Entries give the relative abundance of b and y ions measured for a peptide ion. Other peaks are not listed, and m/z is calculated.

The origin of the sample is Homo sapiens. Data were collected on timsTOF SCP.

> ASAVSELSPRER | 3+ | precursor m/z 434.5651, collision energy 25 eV
* 230.635/142 = y3++
* 279.161/161 = y4++
* 322.677/108 = y5++
* 379.219/399 = y6++
* 443.741/169 = y7++
* 487.257/999 = y8++
* 536.791/191 = y9++
* 557.315/45 = y4+
* 572.309/285 = y10++
* 615.826/464 = y11++
* 644.347/108 = y5+
* 757.432/94 = y6+
* 886.474/63 = y7+
* 973.506/67 = y8+

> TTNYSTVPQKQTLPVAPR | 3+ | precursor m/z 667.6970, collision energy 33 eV
* 270.169/278 = y5++
* 272.172/224 = y2+
* 317.146/191 = b3+
* 326.711/180 = y6++
* 343.209/120 = y3+
* 442.277/144 = y4+
* 480.209/171 = b4+
* 505.311/169 = y9++
* 539.330/999 = y5+
* 560.785/229 = b10++
* 567.241/133 = b5+
* 617.867/275 = y11++
* 624.815/224 = b11++
* 652.414/60 = y6+
* 667.401/124 = y12++
* 668.289/164 = b6+
* 717.925/95 = y13++
* 753.462/238 = y7+
* 761.441/169 = y14++
* 767.357/100 = b7+
* 842.973/124 = y15++
* 881.520/51 = y8+
* 899.994/158 = y16++
* 1009.615/91 = y9+
* 1120.563/153 = b10+
* 1137.674/33 = y10+
* 1234.727/124 = y11+

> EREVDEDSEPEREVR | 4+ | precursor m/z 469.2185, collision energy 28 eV
* 274.187/278 = y2+
* 280.169/226 = y4++
* 286.151/459 = b2+
* 344.690/314 = y5++
* 393.217/310 = y6++
* 403.230/125 = y3+
* 415.194/298 = b3+
* 457.738/419 = y7++
* 501.254/999 = y8++
* 514.262/258 = b4+
* 558.768/375 = y9++
* 559.331/89 = y4+
* 623.289/173 = y10++
* 629.289/604 = b5+
* 680.802/254 = y11++
* 730.337/89 = y12++
* 758.332/185 = b6+
* 785.426/258 = y6+

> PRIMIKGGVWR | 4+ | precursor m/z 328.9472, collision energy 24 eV
* 254.161/238 = b2+
* 351.706/773 = y6++
* 361.198/939 = y2+
* 367.245/440 = b3+
* 460.267/678 = y3+
* 498.286/797 = b4+
* 517.288/951 = y4+
* 574.310/999 = y5+
* 702.405/143 = y6+

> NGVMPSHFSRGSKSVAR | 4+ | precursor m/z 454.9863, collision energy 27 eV
* 246.156/564 = y2+
* 271.140/534 = b3+
* 345.224/554 = y3+
* 432.257/257 = y4+
* 474.273/999 = y9++
* 547.807/732 = y10++
* 560.352/485 = y5+
* 586.265/415 = b6+
* 616.336/900 = y11++
* 659.852/702 = y12++
* 704.405/564 = y7+
* 708.379/831 = y13++

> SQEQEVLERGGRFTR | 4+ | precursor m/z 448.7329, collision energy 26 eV
* 216.098/289 = b2+
* 276.167/536 = y2+
* 318.682/184 = y5++
* 345.140/263 = b3+
* 347.193/510 = y6++
* 423.235/331 = y3+
* 425.244/510 = y7++
* 489.765/505 = y8++
* 546.307/389 = y9++
* 550.273/184 = b9++
* 579.336/452 = y4+
* 595.841/436 = y10++
* 602.242/163 = b5+
* 636.358/116 = y5+
* 660.363/999 = y11++
* 685.345/789 = b12++
* 693.379/47 = y6+
* 724.392/337 = y12++
* 788.913/279 = y13++

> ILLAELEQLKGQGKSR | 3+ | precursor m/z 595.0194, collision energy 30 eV
* 227.175/575 = b2+
* 340.259/369 = b3+
* 380.725/395 = y7++
* 390.246/302 = y3+
* 411.297/92 = b4+
* 437.267/231 = y8++
* 447.267/243 = y4+
* 565.817/336 = y10++
* 575.326/185 = y5+
* 622.359/449 = y11++
* 632.347/604 = y6+
* 686.881/302 = y12++
* 722.399/999 = y13++
* 760.442/374 = y7+
* 761.454/243 = b14++
* 778.941/751 = y14++
* 835.483/617 = y15++
* 873.526/386 = y8+
* 1001.585/252 = y9+
* 1130.628/101 = y10+
* 1243.712/189 = y11+

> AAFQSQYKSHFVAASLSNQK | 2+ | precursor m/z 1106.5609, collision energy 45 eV
* 275.171/438 = y2+
* 476.246/618 = y4+
* 505.241/573 = b5+
* 676.362/808 = y6+
* 796.362/819 = b7+
* 818.437/999 = y8+

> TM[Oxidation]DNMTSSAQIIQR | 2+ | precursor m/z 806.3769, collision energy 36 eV
* 249.090/762 = b2+
* 303.178/762 = y2+
* 364.117/986 = b3+
* 416.262/723 = y3+
* 478.160/500 = b4+
* 529.346/486 = y4+
* 609.201/973 = b5+
* 657.404/815 = y5+
* 710.248/855 = b6+
* 728.441/329 = y6+
* 797.280/999 = b7+
* 815.473/329 = y7+
* 902.505/592 = y8+
* 955.350/657 = b9+
* 1003.553/329 = y9+
* 1196.492/118 = b11+
* 1248.636/118 = y11+

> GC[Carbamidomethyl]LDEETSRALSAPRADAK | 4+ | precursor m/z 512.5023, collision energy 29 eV
* 218.150/912 = y2+
* 333.177/315 = y3+
* 364.706/977 = y7++
* 446.170/717 = b4+
* 578.333/999 = y11++
* 621.849/630 = y12++
* 657.368/532 = y6+
* 660.298/380 = b12++
* 672.373/890 = y13++
* 728.405/673 = y7+
* 736.894/999 = y14++
* 801.416/640 = y15++
* 815.437/391 = y8+
* 858.929/934 = y16++
* 928.521/586 = y9+
* 999.558/815 = y10+

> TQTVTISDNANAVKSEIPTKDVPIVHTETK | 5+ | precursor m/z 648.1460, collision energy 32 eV
* 230.114/999 = b2+
* 248.160/877 = y2+
* 331.161/652 = b3+
* 377.203/693 = y3+
* 414.235/336 = y7++
* 430.230/214 = b4+
* 462.761/683 = y8++
* 478.251/489 = y4+
* 512.295/816 = y9++
* 531.277/662 = b5+
* 615.310/347 = y5+
* 633.856/581 = y11++
* 684.380/642 = y12++
* 714.378/265 = y6+
* 731.393/500 = b7+
* 732.906/459 = y13++
* 789.448/622 = y14++
* 830.413/265 = b16++
* 897.486/540 = y16++
* 924.515/438 = y8+
* 961.533/622 = y17++
* 1011.068/245 = y18++
* 1138.610/408 = y10+

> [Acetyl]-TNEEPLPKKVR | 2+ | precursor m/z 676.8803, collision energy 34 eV
* 387.151/623 = b3+
* 402.282/282 = y3+
* 516.194/402 = b4+
* 530.377/255 = y4+
* 613.246/261 = b5+
* 627.430/724 = y5+
* 740.514/369 = y6+
* 837.567/999 = y7+
* 966.609/429 = y8+
* 1095.652/141 = y9+

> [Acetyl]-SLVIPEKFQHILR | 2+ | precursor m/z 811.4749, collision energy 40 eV
* 243.134/374 = b2+
* 288.203/289 = y2+
* 342.202/999 = b3+
* 401.287/133 = y3+
* 455.286/187 = b4+
* 538.346/119 = y4+
* 666.405/144 = y5+
* 813.473/303 = y6+
* 941.568/153 = y7+
* 1070.611/37 = y8+
* 1167.663/181 = y9+
* 1280.747/71 = y10+

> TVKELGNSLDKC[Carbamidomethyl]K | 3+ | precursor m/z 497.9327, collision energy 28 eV
* 201.123/508 = b2+
* 307.143/336 = y2+
* 329.218/405 = b3+
* 435.238/663 = y3+
* 458.261/999 = b4+
* 517.769/732 = y9++
* 529.280/594 = b10++
* 550.265/577 = y4+
* 571.345/439 = b5+
* 582.290/258 = y10++
* 593.327/749 = b11++
* 628.366/164 = b6+
* 646.337/431 = y11++
* 663.349/698 = y5+
* 673.343/698 = b12++
* 742.409/181 = b7+
* 750.381/190 = y6+
* 864.424/612 = y7+
* 921.446/655 = y8+
* 1034.530/95 = y9+